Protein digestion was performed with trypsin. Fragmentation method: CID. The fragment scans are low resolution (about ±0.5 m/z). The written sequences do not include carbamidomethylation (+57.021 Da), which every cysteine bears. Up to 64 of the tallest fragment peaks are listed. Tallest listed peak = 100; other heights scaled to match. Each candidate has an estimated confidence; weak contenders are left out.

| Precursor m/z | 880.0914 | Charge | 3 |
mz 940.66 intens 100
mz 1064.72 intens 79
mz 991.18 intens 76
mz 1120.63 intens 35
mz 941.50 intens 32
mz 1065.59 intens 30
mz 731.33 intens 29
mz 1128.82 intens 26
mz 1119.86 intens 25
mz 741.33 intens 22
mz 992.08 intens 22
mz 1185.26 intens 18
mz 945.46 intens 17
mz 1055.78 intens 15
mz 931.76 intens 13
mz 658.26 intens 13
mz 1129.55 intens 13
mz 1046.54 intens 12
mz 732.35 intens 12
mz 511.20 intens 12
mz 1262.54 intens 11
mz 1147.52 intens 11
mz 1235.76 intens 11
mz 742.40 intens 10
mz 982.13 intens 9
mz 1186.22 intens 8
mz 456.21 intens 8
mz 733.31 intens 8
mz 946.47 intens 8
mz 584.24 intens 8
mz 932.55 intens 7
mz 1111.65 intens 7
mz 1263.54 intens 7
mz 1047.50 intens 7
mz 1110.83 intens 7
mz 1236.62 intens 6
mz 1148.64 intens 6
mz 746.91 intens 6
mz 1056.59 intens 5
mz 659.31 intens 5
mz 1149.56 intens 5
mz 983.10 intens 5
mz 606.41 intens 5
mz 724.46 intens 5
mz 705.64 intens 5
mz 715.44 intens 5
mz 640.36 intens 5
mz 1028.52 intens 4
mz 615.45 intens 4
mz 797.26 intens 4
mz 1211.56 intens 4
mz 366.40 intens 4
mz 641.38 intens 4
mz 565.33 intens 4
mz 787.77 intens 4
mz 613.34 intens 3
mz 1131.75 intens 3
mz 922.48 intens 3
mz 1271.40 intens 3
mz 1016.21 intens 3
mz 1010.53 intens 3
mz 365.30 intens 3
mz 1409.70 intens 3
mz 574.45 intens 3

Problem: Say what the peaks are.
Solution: 940.66 -> y17++, 1064.72 -> y19++, 991.18 -> y18++, 1120.63 -> b21++, 731.33 -> y6+, 1128.82 -> y20++, 741.33 -> b7-H2O+, 1185.26 -> y21++, 945.46 -> y8+, 658.26 -> b6+, 1129.55 -> y10-H2O+, 1046.54 -> y9+, 732.35 -> y6+ isotope, 511.20 -> b5+, 1262.54 -> y11+, 1147.52 -> y10+, 1235.76 -> y22++, 982.13 -> y18-H2O++, 456.21 -> y4+, 946.47 -> y8+ isotope, 584.24 -> y5+, 1111.65 -> b21-H2O++, 1263.54 -> y11+ isotope, 1047.50 -> y9+ isotope, 1148.64 -> y10+ isotope, 659.31 -> b6+ isotope, 606.41 -> b12-H2O++, 640.36 -> b6-H2O+, 1028.52 -> b10+, 615.45 -> b12++, 1211.56 -> b12-H2O+, 1010.53 -> b10-H2O+, 1409.70 -> y12+, 574.45 -> y10++

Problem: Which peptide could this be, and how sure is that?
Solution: PATLQFTPTANSFDTTVDFQGSHR
Match confidence: almost certain
Other candidates: none close

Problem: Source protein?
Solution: Uncharacterized protein (Bd2227, Q6MKZ9, Bdellovibrio bacteriovorus), residues 87 to 110.

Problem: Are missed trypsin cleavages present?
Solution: No site was missed.